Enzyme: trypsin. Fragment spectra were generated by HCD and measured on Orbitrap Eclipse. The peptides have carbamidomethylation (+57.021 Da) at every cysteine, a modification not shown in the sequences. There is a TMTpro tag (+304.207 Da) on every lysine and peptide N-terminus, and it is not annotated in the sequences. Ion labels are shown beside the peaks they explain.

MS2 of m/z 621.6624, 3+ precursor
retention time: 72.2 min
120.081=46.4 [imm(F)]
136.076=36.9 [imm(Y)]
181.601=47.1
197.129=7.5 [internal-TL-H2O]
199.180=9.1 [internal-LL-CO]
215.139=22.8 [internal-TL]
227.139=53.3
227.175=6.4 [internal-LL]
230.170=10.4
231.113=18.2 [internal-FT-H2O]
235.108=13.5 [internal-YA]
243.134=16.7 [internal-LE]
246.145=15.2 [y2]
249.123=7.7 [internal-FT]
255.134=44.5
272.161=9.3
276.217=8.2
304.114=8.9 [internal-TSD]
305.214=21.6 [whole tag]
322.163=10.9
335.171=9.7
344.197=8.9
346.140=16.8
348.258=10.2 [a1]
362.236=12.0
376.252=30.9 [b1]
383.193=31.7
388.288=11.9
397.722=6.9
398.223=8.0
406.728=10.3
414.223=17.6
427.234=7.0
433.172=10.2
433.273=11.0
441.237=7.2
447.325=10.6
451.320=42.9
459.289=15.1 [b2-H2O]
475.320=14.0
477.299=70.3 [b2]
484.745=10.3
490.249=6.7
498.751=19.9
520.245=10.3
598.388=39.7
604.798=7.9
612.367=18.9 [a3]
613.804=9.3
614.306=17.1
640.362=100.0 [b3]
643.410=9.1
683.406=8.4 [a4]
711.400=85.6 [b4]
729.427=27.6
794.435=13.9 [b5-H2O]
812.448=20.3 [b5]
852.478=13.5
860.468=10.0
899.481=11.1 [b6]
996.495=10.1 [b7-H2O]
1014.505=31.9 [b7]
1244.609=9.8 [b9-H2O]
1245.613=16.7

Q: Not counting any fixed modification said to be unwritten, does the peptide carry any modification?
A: None to report.

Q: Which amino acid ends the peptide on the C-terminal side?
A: Asparagine [N].

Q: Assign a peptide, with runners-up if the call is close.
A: ATYATSDFTLLELN
Chance of being right: 99%
Alternative assignments: none in contention

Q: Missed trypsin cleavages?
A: None.